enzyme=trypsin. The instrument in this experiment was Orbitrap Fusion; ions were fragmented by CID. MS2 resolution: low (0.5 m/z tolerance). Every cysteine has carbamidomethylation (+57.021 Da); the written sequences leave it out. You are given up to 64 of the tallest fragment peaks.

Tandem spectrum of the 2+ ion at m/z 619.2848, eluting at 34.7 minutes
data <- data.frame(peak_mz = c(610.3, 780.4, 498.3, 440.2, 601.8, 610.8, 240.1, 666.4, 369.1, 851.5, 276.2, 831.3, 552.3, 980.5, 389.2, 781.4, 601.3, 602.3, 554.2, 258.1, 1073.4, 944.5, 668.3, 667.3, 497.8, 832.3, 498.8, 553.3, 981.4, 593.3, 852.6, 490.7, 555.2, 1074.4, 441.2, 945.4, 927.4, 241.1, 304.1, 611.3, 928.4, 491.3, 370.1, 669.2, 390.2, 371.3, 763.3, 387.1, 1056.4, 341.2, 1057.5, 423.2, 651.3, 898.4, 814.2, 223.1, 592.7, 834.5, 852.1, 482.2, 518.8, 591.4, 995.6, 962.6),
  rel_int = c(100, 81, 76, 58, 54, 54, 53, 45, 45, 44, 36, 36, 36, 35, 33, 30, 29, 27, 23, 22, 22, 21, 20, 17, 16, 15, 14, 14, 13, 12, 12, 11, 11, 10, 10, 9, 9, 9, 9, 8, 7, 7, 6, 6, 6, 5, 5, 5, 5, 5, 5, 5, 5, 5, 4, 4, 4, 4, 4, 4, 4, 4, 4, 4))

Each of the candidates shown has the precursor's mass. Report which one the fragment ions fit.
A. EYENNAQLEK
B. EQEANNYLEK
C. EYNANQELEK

Answer: B

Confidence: high, 99%
Explained peaks: 610.3 -> prec-18^2 | 780.4 -> y6 | 440.2 -> b4-18 | 240.1 -> b2-18 | 666.4 -> y5 | 369.1 -> b3-18 | 851.5 -> y7 | 276.2 -> y2 | 831.3 -> b7-18 | 552.3 -> y4 | 980.5 -> y8 | 389.2 -> y3 | 781.4 -> y6 13C | 554.2 -> b5-18 | 258.1 -> b2 | 1073.4 -> b9-18 | 944.5 -> b8-18 | 668.3 -> b6-18 | 667.3 -> y5 13C | 553.3 -> y4 13C | 981.4 -> y8 13C | 490.7 -> y8^2 | 390.2 -> y3 13C | 387.1 -> b3 | 834.5 -> y7-17